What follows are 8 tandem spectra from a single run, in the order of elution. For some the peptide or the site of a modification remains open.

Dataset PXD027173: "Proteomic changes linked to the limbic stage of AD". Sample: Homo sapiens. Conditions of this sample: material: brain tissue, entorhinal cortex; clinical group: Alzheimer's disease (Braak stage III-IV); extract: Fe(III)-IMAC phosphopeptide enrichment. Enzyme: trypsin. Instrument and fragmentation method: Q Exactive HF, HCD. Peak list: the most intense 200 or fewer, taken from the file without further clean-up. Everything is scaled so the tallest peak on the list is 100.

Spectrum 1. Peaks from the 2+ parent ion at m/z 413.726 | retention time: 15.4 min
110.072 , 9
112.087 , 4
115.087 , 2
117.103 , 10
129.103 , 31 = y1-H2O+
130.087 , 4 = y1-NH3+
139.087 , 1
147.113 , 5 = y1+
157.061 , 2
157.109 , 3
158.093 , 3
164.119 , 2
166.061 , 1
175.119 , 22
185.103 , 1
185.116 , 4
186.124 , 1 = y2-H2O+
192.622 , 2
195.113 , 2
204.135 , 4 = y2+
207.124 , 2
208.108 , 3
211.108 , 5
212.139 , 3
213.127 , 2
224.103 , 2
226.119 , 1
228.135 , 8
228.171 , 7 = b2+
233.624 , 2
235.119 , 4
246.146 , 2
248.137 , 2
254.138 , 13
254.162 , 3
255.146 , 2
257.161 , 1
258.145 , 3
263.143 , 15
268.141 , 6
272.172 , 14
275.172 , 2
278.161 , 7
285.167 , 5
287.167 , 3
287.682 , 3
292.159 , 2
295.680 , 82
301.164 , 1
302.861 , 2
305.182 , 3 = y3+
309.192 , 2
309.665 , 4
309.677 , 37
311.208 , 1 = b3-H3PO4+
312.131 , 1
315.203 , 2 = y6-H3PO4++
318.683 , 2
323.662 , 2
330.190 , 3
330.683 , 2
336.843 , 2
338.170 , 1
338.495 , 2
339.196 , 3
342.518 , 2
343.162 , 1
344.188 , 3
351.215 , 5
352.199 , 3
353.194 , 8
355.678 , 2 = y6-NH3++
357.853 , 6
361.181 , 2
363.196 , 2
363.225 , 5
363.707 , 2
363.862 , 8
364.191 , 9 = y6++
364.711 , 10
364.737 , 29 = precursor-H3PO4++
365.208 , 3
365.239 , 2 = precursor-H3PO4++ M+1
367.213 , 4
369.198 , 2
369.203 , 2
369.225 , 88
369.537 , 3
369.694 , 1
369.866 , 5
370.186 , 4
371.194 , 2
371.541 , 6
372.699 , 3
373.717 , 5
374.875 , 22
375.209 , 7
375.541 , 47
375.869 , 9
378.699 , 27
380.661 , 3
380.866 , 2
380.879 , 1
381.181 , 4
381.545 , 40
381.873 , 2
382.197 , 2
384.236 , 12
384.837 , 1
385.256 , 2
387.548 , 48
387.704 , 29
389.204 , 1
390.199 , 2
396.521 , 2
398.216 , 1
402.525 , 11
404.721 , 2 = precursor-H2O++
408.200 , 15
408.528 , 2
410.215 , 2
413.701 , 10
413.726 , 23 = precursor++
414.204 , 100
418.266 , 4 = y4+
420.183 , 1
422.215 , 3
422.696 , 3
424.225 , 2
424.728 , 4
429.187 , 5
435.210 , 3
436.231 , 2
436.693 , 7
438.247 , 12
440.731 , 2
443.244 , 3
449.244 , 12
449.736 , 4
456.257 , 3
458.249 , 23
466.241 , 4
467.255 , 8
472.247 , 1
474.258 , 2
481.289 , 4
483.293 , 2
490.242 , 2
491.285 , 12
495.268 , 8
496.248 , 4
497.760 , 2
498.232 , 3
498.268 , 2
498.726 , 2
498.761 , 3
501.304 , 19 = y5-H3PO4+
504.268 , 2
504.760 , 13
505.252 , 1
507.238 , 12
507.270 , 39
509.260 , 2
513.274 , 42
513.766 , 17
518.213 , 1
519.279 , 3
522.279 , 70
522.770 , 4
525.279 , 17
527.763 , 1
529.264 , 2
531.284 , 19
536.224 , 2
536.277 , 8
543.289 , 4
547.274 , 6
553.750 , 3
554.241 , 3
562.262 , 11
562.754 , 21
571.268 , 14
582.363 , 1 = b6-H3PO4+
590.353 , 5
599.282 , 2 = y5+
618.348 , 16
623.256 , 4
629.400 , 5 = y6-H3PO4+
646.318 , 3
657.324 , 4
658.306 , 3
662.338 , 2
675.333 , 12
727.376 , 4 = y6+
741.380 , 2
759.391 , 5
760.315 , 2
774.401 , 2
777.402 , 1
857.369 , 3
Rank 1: VKT[Phospho]LTGK
Conf.: 0.75
Runners-up: VKTLT[Phospho]GK, 0.15
Observed mass: 825.437 Da

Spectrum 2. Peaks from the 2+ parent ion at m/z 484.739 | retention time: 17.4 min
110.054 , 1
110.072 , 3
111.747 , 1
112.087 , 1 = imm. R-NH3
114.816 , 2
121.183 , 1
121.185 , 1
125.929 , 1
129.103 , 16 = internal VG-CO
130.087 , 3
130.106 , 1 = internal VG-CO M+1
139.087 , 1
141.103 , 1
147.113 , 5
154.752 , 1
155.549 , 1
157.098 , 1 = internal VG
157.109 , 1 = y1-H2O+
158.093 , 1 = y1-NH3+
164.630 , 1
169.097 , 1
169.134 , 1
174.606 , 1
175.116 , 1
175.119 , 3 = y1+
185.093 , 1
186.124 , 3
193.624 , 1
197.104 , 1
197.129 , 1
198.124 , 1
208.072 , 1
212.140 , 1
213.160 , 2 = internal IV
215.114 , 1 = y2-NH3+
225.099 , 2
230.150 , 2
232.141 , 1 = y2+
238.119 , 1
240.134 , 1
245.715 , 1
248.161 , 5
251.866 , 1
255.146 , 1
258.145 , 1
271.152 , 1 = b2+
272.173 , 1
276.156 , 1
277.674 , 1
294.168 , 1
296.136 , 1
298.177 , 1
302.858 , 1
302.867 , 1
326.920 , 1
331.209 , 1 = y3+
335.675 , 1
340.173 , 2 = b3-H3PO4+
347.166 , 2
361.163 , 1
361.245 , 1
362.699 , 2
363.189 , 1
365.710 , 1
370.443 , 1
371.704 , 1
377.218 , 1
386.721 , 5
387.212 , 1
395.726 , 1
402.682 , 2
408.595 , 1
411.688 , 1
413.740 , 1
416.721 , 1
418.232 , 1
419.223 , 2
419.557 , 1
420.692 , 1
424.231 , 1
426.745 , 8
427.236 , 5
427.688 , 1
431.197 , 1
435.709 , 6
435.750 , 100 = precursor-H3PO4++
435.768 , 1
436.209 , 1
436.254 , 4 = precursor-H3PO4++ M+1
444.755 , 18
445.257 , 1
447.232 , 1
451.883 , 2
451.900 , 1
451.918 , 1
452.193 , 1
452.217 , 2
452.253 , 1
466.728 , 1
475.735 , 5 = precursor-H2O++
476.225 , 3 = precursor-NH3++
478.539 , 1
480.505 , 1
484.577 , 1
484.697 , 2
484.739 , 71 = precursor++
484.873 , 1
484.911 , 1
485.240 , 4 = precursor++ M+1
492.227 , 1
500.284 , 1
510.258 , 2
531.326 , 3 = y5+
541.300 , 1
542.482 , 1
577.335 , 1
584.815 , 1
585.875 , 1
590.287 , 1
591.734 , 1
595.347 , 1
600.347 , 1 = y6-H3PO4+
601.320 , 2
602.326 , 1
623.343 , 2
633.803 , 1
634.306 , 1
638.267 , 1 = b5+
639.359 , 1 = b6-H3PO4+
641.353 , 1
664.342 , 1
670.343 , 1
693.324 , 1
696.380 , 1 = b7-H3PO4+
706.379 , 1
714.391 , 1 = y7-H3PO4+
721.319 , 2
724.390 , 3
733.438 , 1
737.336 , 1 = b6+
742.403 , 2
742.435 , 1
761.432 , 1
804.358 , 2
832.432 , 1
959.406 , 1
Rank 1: RNS[Phospho]SIVGR
Conf.: 0.80
Runners-up: HRS[Phospho]FITK, 0.05
Observed mass: 967.463 Da

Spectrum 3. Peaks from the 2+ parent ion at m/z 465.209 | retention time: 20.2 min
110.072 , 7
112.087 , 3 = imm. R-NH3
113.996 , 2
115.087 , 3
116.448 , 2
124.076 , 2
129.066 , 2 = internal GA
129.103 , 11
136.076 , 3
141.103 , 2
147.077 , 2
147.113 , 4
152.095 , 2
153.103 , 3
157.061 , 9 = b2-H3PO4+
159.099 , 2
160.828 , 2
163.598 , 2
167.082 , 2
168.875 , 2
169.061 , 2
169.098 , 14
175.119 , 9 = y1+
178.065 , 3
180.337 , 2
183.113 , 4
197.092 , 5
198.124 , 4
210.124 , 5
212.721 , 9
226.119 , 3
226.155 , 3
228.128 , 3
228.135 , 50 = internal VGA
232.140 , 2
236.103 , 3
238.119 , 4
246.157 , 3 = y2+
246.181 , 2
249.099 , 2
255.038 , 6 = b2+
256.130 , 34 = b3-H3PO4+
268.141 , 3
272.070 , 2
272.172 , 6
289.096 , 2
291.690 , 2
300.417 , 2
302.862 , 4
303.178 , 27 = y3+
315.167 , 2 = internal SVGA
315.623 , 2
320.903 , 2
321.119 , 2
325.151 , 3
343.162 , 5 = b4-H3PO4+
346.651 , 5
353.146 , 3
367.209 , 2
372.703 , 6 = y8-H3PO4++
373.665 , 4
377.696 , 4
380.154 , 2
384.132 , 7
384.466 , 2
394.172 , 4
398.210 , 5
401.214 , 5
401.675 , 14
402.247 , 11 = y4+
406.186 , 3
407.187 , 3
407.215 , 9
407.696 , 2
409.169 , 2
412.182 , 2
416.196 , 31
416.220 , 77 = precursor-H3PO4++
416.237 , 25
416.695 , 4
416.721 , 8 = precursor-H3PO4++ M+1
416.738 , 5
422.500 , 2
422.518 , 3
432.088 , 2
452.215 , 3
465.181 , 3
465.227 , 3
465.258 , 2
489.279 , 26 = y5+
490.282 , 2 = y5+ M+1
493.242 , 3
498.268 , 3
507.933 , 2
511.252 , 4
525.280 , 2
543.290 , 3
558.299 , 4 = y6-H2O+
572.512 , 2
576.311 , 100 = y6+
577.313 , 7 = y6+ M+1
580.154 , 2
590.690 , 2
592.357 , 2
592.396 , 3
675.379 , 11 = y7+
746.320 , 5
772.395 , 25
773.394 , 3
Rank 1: SS[Phospho]VSSVGAR
Conf.: 0.80
Runners-up: S[Phospho]SVSSVGAR, 0.15
Observed mass: 928.403 Da

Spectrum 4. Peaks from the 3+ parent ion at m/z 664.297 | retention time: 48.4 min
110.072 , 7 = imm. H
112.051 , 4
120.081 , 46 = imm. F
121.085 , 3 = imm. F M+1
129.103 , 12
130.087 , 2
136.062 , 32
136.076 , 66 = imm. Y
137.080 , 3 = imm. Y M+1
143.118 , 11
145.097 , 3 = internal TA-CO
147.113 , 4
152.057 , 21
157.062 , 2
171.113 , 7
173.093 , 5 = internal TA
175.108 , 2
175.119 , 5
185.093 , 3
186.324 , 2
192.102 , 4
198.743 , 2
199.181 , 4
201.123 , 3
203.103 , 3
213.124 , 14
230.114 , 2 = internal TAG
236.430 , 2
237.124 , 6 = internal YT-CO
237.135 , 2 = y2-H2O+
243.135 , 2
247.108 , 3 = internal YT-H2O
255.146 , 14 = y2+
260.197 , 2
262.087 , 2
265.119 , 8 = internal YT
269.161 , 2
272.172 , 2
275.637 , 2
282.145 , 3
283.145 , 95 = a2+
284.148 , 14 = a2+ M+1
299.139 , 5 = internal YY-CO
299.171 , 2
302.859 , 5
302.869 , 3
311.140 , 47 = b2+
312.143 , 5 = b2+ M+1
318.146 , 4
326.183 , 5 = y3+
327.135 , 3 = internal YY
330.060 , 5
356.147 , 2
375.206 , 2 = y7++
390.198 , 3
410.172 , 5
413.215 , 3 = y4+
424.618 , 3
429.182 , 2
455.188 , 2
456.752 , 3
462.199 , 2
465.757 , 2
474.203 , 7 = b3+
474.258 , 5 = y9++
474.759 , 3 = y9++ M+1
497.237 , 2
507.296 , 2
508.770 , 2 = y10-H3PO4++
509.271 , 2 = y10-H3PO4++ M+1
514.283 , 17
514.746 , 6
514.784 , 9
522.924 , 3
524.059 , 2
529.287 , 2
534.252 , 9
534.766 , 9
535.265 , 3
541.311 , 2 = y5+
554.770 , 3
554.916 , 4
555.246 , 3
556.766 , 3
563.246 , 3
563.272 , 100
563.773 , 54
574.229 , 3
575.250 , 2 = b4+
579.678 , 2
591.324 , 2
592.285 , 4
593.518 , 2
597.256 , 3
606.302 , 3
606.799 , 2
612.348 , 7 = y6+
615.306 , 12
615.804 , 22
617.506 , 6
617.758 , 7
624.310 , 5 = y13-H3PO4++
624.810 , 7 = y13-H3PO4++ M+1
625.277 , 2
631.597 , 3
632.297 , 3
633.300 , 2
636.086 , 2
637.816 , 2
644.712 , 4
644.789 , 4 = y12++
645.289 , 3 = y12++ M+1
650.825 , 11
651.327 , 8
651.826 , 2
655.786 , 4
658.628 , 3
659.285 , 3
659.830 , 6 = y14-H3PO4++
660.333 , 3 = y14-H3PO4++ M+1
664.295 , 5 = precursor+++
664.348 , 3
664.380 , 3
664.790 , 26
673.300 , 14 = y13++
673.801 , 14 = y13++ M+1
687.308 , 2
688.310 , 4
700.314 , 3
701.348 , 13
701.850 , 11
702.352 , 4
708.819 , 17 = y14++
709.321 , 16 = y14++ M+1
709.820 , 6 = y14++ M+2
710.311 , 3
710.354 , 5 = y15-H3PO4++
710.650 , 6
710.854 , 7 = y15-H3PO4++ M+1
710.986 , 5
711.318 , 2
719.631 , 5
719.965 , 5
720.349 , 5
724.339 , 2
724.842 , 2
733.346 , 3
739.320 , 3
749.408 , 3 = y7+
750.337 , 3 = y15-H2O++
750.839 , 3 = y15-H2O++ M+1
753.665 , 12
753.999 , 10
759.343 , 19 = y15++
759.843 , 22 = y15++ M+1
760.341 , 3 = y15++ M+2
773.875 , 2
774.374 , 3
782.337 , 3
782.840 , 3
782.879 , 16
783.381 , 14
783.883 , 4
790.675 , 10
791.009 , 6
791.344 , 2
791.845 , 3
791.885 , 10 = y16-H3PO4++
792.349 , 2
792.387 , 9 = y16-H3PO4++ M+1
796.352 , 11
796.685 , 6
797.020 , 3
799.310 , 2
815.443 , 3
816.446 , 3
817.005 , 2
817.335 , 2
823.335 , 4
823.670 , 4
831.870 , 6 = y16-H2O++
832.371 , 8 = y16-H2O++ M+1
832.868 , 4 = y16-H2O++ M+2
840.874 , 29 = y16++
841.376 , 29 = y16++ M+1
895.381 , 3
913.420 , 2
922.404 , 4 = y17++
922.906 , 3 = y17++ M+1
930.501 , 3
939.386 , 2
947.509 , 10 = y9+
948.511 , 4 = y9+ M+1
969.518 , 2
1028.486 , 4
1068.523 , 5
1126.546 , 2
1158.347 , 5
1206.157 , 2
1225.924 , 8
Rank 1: FYYTAGSSS[Phospho]PTHAKSAHV
Conf.: 0.55
Runners-up: FYYTAGS[Phospho]SSPTHAKSAHV, 0.25; FYYTAGSS[Phospho]SPTHAKSAHV, 0.20
Observed mass: 1989.869 Da

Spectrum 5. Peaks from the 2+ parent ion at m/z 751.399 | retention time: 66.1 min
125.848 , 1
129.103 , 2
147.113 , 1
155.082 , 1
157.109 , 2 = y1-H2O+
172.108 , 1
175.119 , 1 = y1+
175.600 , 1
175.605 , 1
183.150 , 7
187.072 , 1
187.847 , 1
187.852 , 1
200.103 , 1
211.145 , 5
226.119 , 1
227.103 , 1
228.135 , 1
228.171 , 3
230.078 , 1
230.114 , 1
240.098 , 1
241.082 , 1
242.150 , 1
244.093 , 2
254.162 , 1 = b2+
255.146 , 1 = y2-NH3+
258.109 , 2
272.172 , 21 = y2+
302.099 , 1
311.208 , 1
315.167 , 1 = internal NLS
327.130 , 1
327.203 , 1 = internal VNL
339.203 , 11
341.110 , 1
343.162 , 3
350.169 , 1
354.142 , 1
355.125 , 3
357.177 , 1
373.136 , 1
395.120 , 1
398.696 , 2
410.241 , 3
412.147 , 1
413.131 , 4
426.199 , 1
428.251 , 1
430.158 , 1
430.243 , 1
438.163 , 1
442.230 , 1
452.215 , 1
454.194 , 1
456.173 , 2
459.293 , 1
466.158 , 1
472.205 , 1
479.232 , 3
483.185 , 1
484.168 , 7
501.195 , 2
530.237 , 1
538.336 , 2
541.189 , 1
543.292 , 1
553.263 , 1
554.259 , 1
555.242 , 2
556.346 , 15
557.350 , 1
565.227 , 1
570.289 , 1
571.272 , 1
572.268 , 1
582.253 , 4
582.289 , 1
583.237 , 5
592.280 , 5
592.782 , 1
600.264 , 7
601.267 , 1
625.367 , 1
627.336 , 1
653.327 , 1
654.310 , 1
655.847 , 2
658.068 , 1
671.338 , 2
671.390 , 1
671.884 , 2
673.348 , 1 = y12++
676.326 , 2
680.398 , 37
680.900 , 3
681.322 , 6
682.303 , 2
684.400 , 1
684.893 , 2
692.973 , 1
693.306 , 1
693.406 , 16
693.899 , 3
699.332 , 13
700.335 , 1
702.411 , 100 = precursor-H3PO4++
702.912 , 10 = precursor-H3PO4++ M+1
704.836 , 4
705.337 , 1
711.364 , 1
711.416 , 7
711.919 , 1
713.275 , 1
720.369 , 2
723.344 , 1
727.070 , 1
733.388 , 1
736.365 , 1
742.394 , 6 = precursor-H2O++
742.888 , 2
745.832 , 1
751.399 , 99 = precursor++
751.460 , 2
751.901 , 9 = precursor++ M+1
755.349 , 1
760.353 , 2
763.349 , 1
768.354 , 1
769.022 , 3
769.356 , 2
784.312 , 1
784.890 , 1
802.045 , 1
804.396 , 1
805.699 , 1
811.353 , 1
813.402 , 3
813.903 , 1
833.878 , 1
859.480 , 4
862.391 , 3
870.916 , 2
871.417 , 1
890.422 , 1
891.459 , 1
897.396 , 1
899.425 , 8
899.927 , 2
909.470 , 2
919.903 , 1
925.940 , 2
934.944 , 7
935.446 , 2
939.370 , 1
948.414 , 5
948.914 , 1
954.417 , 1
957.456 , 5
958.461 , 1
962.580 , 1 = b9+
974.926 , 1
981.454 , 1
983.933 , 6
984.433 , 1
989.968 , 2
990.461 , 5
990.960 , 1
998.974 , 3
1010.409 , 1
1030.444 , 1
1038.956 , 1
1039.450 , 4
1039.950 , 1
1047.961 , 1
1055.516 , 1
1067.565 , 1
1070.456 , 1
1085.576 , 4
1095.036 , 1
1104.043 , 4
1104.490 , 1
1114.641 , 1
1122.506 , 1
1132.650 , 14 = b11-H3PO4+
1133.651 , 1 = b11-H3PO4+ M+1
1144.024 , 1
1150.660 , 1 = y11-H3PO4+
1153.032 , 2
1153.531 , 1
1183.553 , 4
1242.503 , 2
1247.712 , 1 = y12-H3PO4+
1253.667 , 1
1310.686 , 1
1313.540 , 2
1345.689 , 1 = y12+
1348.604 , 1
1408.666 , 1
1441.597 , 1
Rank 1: RPPVVVNLSTS[Phospho]PR
Conf.: 0.75
Runners-up: RPPVVVNLS[Phospho]TSPR, 0.10
Observed mass: 1500.783 Da

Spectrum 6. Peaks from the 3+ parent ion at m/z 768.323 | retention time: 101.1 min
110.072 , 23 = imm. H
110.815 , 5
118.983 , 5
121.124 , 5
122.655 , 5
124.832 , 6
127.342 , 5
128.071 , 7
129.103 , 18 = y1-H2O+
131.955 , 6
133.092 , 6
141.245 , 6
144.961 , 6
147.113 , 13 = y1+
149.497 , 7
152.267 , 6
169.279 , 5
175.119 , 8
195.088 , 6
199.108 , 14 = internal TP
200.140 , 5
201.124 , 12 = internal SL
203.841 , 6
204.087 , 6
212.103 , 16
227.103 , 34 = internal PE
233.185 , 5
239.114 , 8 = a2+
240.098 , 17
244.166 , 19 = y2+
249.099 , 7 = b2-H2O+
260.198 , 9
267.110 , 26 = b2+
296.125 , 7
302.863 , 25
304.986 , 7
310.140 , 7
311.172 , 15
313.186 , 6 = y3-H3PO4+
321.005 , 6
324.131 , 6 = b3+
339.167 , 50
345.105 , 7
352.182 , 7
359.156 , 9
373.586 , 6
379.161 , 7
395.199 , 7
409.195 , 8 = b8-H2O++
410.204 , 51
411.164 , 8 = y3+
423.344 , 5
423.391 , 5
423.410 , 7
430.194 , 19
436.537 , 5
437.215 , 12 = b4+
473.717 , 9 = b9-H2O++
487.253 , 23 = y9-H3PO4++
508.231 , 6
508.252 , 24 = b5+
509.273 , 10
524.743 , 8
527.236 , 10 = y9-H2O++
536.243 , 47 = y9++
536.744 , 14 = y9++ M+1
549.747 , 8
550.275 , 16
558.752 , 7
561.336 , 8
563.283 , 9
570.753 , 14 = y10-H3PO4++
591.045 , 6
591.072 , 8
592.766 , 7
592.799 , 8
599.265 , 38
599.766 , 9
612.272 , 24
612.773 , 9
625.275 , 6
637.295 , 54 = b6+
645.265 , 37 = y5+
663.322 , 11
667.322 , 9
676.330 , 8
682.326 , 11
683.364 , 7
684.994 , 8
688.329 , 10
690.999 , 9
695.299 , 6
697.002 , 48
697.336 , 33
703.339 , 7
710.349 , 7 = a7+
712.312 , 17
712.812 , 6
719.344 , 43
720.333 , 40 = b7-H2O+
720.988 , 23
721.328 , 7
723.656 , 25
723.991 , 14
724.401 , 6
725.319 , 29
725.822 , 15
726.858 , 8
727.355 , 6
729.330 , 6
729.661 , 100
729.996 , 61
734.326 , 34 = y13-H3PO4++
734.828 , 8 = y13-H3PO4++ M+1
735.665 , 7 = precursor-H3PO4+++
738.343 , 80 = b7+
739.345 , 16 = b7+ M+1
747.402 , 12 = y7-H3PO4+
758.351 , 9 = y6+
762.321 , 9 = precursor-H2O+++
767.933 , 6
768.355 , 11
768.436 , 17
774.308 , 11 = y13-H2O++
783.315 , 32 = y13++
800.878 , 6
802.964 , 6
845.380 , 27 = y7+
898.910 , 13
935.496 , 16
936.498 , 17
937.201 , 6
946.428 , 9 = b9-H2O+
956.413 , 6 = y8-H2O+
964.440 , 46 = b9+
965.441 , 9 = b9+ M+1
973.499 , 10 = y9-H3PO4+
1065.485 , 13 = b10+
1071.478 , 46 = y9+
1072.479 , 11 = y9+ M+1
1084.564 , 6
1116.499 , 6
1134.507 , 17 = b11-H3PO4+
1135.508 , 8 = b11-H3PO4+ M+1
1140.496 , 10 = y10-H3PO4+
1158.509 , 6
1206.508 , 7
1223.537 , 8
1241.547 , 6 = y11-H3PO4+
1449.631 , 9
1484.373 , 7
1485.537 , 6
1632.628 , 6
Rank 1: HEGLAETPETS[Phospho]PESLSFS[Phospho]PK
Conf.: 0.98
Chemical formula: C93H145N23O41P2
Backbone bonds with an ion: 15 of 19
Observed mass: 2301.947 Da
Order not shown by the fragments: H1-E2, P8-E9, P12-E13, S16-F17

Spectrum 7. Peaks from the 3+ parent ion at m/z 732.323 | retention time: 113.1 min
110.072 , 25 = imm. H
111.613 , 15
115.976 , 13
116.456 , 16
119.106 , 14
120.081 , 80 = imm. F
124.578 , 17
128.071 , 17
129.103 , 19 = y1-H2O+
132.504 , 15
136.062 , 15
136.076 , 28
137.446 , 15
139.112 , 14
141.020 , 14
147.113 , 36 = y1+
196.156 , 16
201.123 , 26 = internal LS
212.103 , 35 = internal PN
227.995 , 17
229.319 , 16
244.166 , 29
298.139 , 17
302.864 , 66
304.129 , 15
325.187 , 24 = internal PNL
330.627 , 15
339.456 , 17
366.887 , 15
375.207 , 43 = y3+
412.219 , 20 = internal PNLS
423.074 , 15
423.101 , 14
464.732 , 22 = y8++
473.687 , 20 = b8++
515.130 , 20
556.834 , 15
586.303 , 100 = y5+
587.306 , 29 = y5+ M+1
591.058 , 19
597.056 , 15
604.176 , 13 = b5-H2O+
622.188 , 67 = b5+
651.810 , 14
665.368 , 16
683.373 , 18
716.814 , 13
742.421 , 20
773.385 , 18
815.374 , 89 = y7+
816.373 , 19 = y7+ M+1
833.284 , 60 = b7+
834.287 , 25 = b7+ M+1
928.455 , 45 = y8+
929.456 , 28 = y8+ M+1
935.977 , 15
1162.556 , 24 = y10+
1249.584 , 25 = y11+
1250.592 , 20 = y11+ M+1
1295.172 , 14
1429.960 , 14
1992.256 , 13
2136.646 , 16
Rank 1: S[Phospho]HSTEPNLSSFLNDPNPMK
Conf.: 0.60
Runners-up: SHS[Phospho]TEPNLSSFLNDPNPMK, 0.35
Observed mass: 2193.947 Da

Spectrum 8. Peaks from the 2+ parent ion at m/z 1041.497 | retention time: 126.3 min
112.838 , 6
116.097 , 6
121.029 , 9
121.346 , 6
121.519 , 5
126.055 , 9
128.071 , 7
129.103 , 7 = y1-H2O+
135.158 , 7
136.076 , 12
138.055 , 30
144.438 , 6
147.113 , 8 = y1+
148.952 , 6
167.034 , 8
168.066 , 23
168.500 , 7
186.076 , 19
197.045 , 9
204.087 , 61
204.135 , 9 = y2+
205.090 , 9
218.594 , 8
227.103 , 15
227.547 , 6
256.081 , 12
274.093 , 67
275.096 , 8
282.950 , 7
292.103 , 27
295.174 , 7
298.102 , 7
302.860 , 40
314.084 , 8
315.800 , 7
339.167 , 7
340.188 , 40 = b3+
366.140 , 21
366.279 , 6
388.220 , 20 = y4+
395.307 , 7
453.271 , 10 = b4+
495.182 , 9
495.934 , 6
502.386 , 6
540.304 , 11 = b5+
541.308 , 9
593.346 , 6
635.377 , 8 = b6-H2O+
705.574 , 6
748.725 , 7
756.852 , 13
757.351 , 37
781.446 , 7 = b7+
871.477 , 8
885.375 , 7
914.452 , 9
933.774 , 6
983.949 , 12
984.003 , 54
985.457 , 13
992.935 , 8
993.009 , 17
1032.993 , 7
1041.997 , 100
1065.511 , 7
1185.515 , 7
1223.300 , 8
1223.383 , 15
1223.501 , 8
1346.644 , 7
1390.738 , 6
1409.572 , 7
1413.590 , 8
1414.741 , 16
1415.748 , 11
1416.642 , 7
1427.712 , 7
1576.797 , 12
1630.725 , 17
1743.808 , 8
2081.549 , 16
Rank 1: IPEISIQDMTAQVTS[Phospho]PSGK
Conf.: 0.70
Runners-up: IPEISIQDMTAQVT[Phospho]SPSGK, 0.15
Observed mass: 2080.979 Da